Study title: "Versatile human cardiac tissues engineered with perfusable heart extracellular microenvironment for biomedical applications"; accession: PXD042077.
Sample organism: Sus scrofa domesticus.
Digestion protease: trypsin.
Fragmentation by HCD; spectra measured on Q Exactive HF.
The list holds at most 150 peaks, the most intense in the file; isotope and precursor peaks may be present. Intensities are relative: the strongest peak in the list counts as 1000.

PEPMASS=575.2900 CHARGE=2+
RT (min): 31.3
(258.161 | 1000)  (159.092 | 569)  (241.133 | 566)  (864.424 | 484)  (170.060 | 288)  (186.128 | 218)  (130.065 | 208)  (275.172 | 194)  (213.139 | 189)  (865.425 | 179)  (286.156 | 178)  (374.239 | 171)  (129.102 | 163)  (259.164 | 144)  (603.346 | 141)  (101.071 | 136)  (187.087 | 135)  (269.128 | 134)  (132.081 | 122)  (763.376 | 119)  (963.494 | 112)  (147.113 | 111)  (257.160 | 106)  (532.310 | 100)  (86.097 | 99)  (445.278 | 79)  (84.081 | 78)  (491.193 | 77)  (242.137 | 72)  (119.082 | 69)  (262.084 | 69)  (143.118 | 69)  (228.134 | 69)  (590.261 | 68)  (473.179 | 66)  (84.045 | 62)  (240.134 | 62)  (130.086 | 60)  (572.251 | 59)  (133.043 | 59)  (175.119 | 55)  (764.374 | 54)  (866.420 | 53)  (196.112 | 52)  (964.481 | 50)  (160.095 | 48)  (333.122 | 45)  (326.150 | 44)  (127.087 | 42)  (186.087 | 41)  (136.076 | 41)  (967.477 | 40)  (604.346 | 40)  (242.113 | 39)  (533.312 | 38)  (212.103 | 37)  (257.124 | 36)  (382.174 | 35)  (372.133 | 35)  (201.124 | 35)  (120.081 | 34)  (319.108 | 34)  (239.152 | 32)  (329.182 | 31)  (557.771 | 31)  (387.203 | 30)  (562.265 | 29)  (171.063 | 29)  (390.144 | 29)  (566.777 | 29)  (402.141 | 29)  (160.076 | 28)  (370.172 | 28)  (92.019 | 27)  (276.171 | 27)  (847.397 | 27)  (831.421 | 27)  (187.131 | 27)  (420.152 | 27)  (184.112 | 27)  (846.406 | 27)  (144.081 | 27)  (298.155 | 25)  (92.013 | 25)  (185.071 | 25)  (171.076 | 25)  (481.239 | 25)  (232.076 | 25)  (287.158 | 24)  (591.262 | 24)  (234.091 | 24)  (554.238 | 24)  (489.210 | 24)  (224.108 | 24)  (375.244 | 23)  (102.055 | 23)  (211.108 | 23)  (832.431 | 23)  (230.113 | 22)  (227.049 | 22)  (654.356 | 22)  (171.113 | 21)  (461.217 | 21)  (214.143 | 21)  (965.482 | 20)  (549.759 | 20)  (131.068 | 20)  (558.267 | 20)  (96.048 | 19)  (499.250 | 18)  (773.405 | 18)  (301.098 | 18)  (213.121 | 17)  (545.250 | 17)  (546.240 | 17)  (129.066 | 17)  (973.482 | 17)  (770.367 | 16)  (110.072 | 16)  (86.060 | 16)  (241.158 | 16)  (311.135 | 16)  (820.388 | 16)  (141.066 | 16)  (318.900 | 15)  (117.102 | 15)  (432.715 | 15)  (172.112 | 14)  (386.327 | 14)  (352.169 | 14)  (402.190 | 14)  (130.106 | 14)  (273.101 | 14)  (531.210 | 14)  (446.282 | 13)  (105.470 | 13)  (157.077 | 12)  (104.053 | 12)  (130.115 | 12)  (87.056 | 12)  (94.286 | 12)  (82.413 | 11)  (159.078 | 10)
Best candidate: WVTC(cam)ASAVQK - 99%
Monoisotopic mass: 1148.5648 Da
Precursor mass error: +0.5 ppm
Cleavages seen: 9 of 9
Residues whose order the peaks leave open: none
Labelled peaks:
Imm-Q-17 84.045
Imm-K-17 84.081
Imm-Q 101.071
y1-18 129.102
y1-17 130.086
y1-18 isotope 130.106
Imm-C(cam) 133.043
int. AS-18 141.066
int. AV-28 143.118
y1 147.113
int. AS 159.078
Imm-W 159.092
Imm-W isotope 160.095
int. AV 171.113
int. VT 201.124
int. ASA-18 212.103
int. VQ 228.134
int. ASA 230.113
int. C(cam)A 232.076
int. TC(cam)-28 234.091
y2-18 257.160
a2 258.161
a2 isotope 259.164
int. TC(cam) 262.084
y2 275.172
b2 286.156
b2 isotope 287.158
int. C(cam)AS-18 301.098
int. C(cam)AS 319.108
int. ASAV 329.182
int. TC(cam)A 333.122
y3 374.239
y3 isotope 375.244
b3 387.203
int. C(cam)ASA 390.144
int. TC(cam)AS 420.152
y8^2 432.715
y4 445.278
y4 isotope 446.282
y5 532.310
y5 isotope 533.312
p-17^2 566.777
y6 603.346
y6 isotope 604.346
y7 763.376
y7 isotope 764.374
y8-17 847.397
y8 864.424
y8 isotope 865.425
y8 2nd isotope 866.420
y9 963.494